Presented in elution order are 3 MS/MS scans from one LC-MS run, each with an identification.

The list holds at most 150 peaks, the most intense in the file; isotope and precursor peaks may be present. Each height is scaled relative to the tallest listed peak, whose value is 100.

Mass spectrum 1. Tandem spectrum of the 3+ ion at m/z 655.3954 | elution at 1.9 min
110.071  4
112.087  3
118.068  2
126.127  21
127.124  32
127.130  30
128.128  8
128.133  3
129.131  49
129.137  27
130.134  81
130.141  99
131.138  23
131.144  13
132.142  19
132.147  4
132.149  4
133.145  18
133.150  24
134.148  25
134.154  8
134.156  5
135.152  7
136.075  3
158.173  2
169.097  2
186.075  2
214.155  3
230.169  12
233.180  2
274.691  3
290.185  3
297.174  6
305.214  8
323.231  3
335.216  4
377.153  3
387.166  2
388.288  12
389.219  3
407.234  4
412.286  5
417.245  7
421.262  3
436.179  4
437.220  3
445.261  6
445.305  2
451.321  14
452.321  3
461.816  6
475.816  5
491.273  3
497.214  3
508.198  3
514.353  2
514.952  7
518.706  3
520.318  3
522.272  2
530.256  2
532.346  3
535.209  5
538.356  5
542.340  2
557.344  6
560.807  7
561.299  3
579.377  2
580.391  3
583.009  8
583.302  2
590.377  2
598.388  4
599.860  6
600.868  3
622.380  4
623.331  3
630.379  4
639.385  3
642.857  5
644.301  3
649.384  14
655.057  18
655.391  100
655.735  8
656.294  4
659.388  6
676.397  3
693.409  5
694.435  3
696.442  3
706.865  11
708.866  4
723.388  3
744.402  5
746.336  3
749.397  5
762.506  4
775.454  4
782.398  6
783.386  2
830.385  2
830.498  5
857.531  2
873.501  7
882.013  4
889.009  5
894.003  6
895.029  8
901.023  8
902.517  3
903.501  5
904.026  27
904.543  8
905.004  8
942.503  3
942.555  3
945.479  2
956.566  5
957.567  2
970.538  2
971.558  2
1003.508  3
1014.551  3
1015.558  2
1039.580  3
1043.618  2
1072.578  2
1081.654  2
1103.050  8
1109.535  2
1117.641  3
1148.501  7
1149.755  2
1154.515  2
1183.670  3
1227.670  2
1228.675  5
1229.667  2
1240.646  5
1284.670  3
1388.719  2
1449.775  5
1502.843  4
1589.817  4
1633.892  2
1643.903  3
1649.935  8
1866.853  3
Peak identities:
126.127  reporter
127.124  reporter
127.130  reporter
128.128  reporter
128.133  reporter
129.131  reporter
129.137  reporter
130.134  reporter
130.141  reporter
131.138  reporter
131.144  reporter
132.142  reporter
132.147  reporter
132.149  reporter
133.145  reporter
133.150  reporter
134.148  reporter
134.154  reporter
134.156  reporter
135.152  reporter
136.075  imm. Y
305.214  whole tag
417.245  y5-H2O(2+)
451.321  y1
452.321  y1 13C
475.816  b3(2+)
557.344  b4(2+)
579.377  y2
649.384  prec-H2O(3+)
655.391  prec(3+)
676.397  y3-NH3
693.409  y3
1014.551  y6
1015.558  y6 13C
1227.670  y8
Putative peptide: (tmtpro)-K(tmtpro)NVYSANQK(tmtpro) (0.90)
Intensity explained: 58%
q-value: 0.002
Species: Homo sapiens

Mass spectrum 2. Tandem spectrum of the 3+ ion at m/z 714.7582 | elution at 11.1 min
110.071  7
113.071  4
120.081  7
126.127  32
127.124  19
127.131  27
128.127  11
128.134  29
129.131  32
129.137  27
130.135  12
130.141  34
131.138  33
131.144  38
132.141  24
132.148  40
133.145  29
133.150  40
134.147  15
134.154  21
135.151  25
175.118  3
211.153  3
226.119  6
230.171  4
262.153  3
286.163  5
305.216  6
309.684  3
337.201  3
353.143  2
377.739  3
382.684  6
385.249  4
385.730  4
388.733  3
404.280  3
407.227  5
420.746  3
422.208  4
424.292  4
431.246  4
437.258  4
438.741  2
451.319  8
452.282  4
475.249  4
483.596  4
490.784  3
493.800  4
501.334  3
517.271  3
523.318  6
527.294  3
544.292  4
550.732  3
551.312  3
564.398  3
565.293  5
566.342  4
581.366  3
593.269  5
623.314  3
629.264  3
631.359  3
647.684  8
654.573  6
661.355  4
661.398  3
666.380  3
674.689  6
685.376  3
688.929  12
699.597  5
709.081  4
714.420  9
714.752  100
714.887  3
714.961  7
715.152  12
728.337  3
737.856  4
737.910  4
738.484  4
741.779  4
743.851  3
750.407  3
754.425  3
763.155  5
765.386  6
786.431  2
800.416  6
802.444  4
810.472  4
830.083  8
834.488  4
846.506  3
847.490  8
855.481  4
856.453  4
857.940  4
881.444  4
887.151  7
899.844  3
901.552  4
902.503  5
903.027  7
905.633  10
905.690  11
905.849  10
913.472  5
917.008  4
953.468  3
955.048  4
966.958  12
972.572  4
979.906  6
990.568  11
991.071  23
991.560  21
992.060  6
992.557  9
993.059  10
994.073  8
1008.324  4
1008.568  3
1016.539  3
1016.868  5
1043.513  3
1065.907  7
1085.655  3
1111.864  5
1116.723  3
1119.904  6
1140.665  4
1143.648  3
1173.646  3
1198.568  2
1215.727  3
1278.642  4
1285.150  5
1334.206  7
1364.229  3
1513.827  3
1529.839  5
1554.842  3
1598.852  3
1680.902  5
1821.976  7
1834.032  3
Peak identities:
120.081  imm. F
126.127  reporter
127.124  reporter
127.131  reporter
128.127  reporter
128.134  reporter
129.131  reporter
129.137  reporter
130.135  reporter
130.141  reporter
131.138  reporter
131.144  reporter
132.141  reporter
132.148  reporter
133.145  reporter
133.150  reporter
134.147  reporter
134.154  reporter
135.151  reporter
305.216  whole tag
451.319  y1
452.282  b1
493.800  y6-NH3(2+)
523.318  b2
688.929  y9(2+)
709.081  prec-NH3(3+)
714.752  prec(3+)
810.472  y11(2+)
913.472  b5
Putative peptide: (tmtpro)-FAQDFLIRPIGEK(tmtpro) (0.90)
Intensity explained: 52%
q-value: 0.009
Species: Homo sapiens

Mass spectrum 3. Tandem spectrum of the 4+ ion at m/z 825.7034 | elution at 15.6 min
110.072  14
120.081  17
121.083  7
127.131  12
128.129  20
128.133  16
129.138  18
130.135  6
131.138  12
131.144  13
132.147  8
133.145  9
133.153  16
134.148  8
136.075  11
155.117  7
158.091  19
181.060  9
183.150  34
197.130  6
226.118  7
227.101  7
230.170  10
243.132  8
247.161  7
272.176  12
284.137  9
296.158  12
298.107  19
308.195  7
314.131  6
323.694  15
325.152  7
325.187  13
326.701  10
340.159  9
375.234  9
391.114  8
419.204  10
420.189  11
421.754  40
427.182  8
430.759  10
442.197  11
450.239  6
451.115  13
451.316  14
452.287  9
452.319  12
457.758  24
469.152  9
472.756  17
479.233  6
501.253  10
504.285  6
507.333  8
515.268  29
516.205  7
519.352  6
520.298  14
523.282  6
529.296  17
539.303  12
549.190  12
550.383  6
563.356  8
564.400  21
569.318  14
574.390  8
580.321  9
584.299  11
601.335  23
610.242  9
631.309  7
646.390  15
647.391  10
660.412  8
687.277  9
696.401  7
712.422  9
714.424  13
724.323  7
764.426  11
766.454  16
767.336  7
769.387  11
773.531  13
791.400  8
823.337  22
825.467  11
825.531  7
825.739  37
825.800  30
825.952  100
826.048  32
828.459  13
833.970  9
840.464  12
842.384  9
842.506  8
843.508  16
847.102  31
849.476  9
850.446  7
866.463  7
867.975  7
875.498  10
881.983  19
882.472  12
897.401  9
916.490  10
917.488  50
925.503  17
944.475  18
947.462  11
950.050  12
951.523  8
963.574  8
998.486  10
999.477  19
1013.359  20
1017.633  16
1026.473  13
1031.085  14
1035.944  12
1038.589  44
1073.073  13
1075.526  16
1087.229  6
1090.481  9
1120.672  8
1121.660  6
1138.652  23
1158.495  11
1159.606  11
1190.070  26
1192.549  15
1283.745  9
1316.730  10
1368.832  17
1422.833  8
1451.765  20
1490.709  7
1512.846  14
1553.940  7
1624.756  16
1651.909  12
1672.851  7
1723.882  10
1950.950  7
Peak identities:
110.072  imm. H
120.081  imm. F
127.131  reporter
128.129  reporter
128.133  reporter
129.138  reporter
130.135  reporter
131.138  reporter
131.144  reporter
132.147  reporter
133.145  reporter
133.153  reporter
134.148  reporter
136.075  imm. Y
158.091  y1-NH3
325.187  internal PLN
375.234  y3
504.285  y4
584.299  y5-NH3
601.335  y5
646.390  b3
647.391  b3 13C
696.401  y6-H2O
714.424  y6
828.459  y7
842.506  b5-H2O
843.508  b5-NH3
881.983  b12(2+)
917.488  b13(2+)
1038.589  y9
1073.073  b16-H2O(2+)
1120.672  b7
1283.745  b8
1651.909  y15
Putative peptide: (tmtpro)-LNNLTFLYLDHNALESVPLNLPESLR (0.90)
Intensity explained: 25%
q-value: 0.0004
Species: Homo sapiens

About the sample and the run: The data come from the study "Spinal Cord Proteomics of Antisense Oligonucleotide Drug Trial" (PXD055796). Sample organism: Homo sapiens. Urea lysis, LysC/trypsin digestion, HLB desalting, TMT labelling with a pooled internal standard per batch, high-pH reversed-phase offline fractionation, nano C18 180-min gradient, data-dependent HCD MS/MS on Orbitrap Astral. Experimental condition: run type: fraction series; material: spinal cord tissue; extract: high-pH reversed-phase peptide fraction; fraction: 28. The protein sample was treated with trypsin for digestion. The spectra come from Orbitrap Astral, and fragmentation was by HCD.